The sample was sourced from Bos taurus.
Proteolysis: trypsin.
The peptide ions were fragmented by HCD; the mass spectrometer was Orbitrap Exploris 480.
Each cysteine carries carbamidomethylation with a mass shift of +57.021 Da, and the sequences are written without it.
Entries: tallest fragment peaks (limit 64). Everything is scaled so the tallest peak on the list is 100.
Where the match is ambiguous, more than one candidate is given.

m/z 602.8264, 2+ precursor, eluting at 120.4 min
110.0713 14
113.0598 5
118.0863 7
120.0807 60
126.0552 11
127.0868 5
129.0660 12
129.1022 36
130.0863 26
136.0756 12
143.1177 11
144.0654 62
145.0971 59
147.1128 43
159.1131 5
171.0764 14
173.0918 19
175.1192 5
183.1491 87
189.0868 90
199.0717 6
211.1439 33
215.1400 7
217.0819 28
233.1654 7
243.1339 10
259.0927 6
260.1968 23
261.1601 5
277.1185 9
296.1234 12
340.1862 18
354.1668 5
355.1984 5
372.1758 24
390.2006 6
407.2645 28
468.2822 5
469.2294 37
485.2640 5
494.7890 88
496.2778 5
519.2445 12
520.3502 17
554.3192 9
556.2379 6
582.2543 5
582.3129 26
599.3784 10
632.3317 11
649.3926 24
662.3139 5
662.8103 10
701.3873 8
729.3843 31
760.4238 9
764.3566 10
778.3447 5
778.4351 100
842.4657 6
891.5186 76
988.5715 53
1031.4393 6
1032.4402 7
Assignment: DTPLEEIFLK
Posterior probability: 0.99
Alternatives: none
Molecular formula: C56H89N11O18 | Precursor mass error: -0.4 ppm | Explained intensity: 74% | Bond coverage: 8 of 9 | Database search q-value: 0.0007 | Organism: Bos taurus | Stretches of unproven order: D1-T2
Ion assignments: y1 +K 147.11 | y2 +L 260.20 | y3 +F 407.26 | y4 +I 520.35 | y5 +E 649.39 | y6 +E 778.44 | y7 +L 891.52 | y8 +P 988.57 | y8^2+ 494.79 | b2 +DT 217.08 | y1-H2O 129.10 | y1-NH3 130.09 | y6-H2O 760.42 | b2-H2O 199.07 | b3-H2O 296.12 | a2 189.09 | PL-CO internal 183.15 | PL internal 211.14 | LE-CO internal 215.14 | IF-CO internal 233.17 | LE internal 243.13 | EE internal 259.09 | IF internal 261.16 | PLE internal 340.19 | LEE-H2O internal 354.17 | LEE internal 372.18 | EIF internal 390.20 | PLEE internal 469.23 | LEEI internal 485.26 | EEIF internal 519.24 | PLEEI internal 582.31 | PLEEIF internal 729.38 | imm(F) 120.08